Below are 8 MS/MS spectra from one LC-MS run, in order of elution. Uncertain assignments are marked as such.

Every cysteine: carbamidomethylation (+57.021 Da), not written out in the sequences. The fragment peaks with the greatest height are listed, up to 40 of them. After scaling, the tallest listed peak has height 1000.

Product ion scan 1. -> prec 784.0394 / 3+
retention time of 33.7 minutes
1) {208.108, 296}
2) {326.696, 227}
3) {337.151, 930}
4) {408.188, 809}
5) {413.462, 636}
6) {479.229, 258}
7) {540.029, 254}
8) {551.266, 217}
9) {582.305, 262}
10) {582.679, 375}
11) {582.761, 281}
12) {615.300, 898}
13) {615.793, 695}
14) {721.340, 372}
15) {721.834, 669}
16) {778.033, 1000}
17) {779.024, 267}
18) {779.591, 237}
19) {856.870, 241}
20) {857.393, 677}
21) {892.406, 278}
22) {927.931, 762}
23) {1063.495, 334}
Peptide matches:
1. QPQAAAAAAEPDQPQGEETRER, 60%
Observed mass: 2349.096 Da
Peak assignments:
- 208.11: b2-H2O
- 337.15: b3-NH3
- 408.19: b4-NH3
- 479.23: b5-NH3
- 551.27: y9++
- 615.30: y10++
- 721.34: y12++
- 778.03: precursor-H2O+++
- 892.41: y16++
- 927.93: y17++

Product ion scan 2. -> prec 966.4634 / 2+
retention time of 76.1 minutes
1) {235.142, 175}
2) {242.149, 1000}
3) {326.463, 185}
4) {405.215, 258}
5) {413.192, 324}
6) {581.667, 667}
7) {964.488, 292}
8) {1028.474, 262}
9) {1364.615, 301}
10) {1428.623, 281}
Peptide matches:
1. LQYVEDGVYSM[Oxidation]QVASAR, 90%
Species: Mus musculus; Observed mass: 1930.912 Da
Peak assignments:
- 242.15: b2
- 405.22: b3
- 964.49: y9-CH4SO
- 1028.47: y9
- 1428.62: y13

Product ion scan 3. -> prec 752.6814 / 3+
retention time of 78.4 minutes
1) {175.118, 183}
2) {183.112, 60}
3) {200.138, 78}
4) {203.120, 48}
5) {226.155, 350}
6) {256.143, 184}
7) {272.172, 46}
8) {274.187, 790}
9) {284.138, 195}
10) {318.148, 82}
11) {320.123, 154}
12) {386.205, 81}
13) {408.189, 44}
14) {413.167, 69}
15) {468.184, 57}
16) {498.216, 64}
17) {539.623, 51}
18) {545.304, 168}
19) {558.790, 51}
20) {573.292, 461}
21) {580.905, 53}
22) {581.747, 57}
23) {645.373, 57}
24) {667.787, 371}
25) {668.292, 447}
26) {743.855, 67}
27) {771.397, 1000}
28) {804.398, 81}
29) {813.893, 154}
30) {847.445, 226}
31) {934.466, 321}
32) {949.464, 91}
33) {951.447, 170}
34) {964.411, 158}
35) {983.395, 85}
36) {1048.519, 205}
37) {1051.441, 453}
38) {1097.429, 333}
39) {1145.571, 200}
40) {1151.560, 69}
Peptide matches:
1. GDFFYHSENPKYPEVGDVR, 99%
Species: Mus musculus; Observed mass: 2255.022 Da
Peak assignments:
- 175.12: y1
- 226.16: int(PK)
- 274.19: y2
- 320.12: b3
- 386.21: y7++
- 468.18: int(HSEN)
- 498.22: int(PEVGD)
- 545.30: y5
- 771.40: y7
- 813.89: y14++
- 934.47: y8
- 983.40: b8
- 1097.43: b9

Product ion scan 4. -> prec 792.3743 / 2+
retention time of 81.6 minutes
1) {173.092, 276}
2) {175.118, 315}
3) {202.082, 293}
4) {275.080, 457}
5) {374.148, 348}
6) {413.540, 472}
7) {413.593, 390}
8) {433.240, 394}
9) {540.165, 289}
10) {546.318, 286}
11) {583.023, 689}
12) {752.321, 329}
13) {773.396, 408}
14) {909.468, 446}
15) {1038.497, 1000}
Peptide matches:
1. TACNVEEAYINTAK, 90%
Species: Mus musculus; Observed mass: 1582.734 Da
Peak assignments:
- 173.09: b2
- 374.15: int(CNV)
- 433.24: y4
- 546.32: y5
- 909.47: y8

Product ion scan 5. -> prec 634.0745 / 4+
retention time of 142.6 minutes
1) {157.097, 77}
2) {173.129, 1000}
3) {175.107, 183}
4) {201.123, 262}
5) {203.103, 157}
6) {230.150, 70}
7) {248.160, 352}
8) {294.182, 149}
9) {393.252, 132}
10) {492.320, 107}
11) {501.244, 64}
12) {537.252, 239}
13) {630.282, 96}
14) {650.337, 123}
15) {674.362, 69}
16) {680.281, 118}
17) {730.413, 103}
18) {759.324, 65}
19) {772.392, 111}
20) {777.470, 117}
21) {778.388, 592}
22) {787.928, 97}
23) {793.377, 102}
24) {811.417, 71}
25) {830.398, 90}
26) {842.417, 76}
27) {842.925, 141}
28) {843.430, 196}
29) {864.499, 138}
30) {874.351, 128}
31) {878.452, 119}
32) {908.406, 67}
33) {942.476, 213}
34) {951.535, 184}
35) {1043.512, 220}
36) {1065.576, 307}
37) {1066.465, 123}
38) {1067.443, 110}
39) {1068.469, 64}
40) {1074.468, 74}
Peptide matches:
1. TVSRQEEEDLLRVEAQLSSDTK, 90%
Species: Mus musculus; Observed mass: 2532.269 Da
Peak assignments:
- 173.13: a2
- 201.12: b2
- 230.15: y2-H2O
- 248.16: y2
- 501.24: int(SRQE)
- 537.25: y5
- 650.34: y6
- 730.41: y13++
- 778.39: y7
- 787.93: y14++
- 811.42: y21+++
- 830.40: b7
- 842.93: b14++
- 843.43: y15-H2O++
- 878.45: b15++
- 942.48: b16++
- 1074.47: b9
Probably co-isolated: TTNSSWVVVFK, 2+, precursor 634.34. Ions: b2 203.10, y2 294.18, y3 393.25, y4 492.32, y6 777.47, y7 864.50, y8 951.54, y9 1065.58

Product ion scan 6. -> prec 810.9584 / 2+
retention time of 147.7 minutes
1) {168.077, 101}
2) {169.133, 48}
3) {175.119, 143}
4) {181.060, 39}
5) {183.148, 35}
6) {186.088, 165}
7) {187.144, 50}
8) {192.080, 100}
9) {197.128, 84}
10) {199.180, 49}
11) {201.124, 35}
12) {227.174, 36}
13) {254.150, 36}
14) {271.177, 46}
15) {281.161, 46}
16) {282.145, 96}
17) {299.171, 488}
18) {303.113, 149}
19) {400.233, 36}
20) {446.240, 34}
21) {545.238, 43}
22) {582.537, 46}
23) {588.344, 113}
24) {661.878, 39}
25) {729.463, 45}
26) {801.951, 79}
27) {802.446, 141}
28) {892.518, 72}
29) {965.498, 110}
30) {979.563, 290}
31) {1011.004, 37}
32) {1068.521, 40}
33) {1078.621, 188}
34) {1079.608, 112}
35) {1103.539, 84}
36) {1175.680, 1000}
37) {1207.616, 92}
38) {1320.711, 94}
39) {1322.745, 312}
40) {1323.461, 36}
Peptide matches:
1. QGIFPVSYVEVVKR, 99%
Species: Mus musculus; Observed mass: 1619.902 Da
Peak assignments:
- 168.08: b2-H2O
- 169.13: int(PV-CO)
- 175.12: y1
- 186.09: b2
- 197.13: int(PV)
- 271.18: a3
- 281.16: b3-H2O
- 282.15: b3-NH3
- 299.17: b3
- 446.24: b4
- 588.34: y10++
- 661.88: y11++
- 729.46: y6
- 801.95: precursor-H2O++
- 802.45: precursor-NH3++
- 892.52: y7
- 979.56: y8
- 1078.62: y9
- 1103.54: b10-NH3
- 1175.68: y10
- 1322.75: y11

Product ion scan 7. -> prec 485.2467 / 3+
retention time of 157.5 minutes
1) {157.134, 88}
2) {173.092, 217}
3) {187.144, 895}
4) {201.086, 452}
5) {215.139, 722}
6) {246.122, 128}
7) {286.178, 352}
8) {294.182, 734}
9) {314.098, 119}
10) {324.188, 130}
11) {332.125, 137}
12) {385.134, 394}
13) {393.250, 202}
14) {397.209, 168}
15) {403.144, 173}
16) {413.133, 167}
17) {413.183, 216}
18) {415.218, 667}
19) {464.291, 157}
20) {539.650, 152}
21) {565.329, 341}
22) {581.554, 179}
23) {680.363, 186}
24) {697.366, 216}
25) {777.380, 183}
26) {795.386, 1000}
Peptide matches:
1. TLAEMIDDTAVFK, 99%
Species: Mus musculus; Observed mass: 1452.718 Da
Peak assignments:
- 173.09: int(TA)
- 187.14: a2
- 201.09: int(AE)
- 215.14: b2
- 286.18: b3
- 294.18: y2
- 332.13: int(AEM)
- 393.25: y3
- 397.21: b4-H2O
- 403.14: int(DDTA)
- 415.22: b4
- 464.29: y4
- 565.33: y5
- 680.36: y6
- 777.38: y7-H2O
- 795.39: y7

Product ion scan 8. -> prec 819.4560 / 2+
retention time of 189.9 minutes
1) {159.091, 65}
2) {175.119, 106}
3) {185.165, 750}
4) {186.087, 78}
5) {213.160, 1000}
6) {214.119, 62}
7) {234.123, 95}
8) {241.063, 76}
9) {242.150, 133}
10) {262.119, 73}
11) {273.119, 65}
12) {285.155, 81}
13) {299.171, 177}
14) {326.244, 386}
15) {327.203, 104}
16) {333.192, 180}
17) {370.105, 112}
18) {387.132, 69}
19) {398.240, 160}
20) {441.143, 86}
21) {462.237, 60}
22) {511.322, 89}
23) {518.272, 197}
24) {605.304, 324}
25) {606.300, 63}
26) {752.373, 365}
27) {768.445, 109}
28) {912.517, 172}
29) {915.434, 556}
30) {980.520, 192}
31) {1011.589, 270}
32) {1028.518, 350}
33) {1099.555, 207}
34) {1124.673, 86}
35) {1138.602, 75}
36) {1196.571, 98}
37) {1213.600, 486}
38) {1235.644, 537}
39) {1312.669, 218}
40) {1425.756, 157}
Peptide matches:
1. LVLVNALYFSGQWK, 99%
Species: Mus musculus; Observed mass: 1636.897 Da
Peak assignments:
- 159.09: Imm-W
- 185.17: a2
- 186.09: int(NA)
- 213.16: b2
- 214.12: int(VN)
- 273.12: int(SGQ)
- 285.16: int(VNA)
- 299.17: int(NAL)
- 326.24: b3
- 327.20: int(LVN)
- 333.19: y2
- 398.24: int(LVNA)
- 462.24: int(NALY)
- 518.27: y4
- 605.30: y5
- 752.37: y6
- 915.43: y7
- 1028.52: y8
- 1099.56: y9
- 1196.57: y10-NH3
- 1213.60: y10
- 1312.67: y11
- 1425.76: y12

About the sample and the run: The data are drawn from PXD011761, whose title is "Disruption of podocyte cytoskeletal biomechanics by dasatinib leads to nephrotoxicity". Taxonomy: Mus musculus. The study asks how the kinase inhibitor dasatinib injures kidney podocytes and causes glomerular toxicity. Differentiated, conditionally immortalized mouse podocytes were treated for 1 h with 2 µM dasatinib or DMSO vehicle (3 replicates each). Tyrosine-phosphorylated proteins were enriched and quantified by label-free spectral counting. Sample details: strain: conditionally immortalized mouse podocyte line; material: differentiated podocytes (cultured cells); treatment: dasatinib; dose: 2 µM; time: 1 h treatment; extract: phosphotyrosine immunoprecipitation, in-gel trypsin digest. The protease used was trypsin. Tandem mass spectra were obtained on Q Exactive.